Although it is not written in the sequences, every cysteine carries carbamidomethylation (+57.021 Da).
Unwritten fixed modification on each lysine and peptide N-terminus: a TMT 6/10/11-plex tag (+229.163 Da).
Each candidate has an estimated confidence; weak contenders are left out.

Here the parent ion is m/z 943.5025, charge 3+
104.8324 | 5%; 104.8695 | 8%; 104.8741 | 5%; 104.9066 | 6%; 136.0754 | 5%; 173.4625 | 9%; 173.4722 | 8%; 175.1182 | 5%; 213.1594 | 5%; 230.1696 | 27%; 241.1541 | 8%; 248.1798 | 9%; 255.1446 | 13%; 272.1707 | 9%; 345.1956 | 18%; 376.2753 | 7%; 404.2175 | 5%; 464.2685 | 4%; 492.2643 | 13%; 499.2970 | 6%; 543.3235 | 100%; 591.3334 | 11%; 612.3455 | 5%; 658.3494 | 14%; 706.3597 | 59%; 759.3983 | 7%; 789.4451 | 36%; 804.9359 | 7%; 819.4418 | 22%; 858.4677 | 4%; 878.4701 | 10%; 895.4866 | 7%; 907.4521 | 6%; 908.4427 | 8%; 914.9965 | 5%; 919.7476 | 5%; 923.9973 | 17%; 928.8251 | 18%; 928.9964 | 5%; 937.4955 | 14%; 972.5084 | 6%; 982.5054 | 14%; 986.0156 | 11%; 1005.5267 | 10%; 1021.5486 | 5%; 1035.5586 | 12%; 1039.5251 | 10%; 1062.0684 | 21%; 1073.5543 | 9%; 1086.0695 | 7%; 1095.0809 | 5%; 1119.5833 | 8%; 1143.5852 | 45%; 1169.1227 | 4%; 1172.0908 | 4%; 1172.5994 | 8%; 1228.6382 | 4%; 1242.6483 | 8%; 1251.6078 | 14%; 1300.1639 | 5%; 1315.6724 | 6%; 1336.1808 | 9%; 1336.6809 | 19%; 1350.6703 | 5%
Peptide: DFVDIYGPDKFTNVTN(+0.98)GITPR (confidence 0.99)
Molecular formula: C123[13C]8H200N28[15N]2O39
Monoisotopic mass: 2827.4798 Da
Precursor mass error: +2.1 ppm
Cleavages seen: 19 of 20
From protein: Alpha-1,4 glucan phosphorylase (CTHT_0039120, G0S3W5)
Residues: 518-538
Matched peaks: 136.0754 Y immonium, 175.1182 y1, 230.1696 cleaved tag, 255.1446 y2-NH3, 272.1707 y2, 345.1956 b1, 464.2685 a2, 492.2643 b2, 543.3235 y5, 591.3334 b3, 658.3494 y6, 706.3597 b4, 759.3983 y7, 789.4451 y12++, 804.9359 b10++, 819.4418 b5, 858.4677 y8, 878.4701 b11++, 895.4866 y14++, 914.9965 y15-H2O++, 923.9973 y15++, 928.9964 b12++, 937.4955 parent-H2O+++, 972.5084 y9, 982.5054 b6, 986.0156 b13++, 1005.5267 y16++, 1035.5586 b14++, 1039.5251 b7, 1062.0684 y17++, 1073.5543 y10, 1086.0695 b15++, 1119.5833 y18++, 1143.5852 b16++, 1169.1227 y19++, 1172.0908 b17++, 1172.5994 b17++ isotope, 1228.6382 b18++, 1242.6483 y20++, 1251.6078 b9

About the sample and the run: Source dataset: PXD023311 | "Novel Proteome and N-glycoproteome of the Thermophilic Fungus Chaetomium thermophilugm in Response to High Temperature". Species sampled: Thermochaetoides thermophila. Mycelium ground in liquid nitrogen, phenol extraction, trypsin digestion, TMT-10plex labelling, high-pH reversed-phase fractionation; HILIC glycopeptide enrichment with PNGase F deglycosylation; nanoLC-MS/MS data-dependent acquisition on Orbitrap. Sample conditions: strain: CGMCC 3.17990; material: mycelium; medium: CCM medium; time: 3 days growth; temperature: 30, 50 and 55 °C mixed in one TMT set; fraction: 2. Digestion: trypsin. Acquisition: HCD on Q Exactive Plus.